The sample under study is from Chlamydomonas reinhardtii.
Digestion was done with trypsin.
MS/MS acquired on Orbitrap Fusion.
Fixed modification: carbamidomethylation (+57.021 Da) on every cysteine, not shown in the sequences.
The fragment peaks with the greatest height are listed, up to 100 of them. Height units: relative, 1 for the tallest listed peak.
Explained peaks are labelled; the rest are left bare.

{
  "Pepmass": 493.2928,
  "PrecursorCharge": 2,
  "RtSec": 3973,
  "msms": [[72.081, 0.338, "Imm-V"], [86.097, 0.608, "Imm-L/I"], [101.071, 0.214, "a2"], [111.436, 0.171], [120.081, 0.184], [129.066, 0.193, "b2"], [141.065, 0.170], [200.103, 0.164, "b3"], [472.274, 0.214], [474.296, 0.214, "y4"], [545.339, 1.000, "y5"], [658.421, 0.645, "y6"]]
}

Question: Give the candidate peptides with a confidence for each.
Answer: {"AGAQLAVSLR": "99%"}

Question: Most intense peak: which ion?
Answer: m/z 545.339 is assigned as y5, that is, the last 5 residues (AVSLR), charge 1+.

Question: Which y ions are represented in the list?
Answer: y4, y5 and y6.

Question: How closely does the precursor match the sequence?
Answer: Calculated m/z 493.2931 implies an error of -0.6 ppm.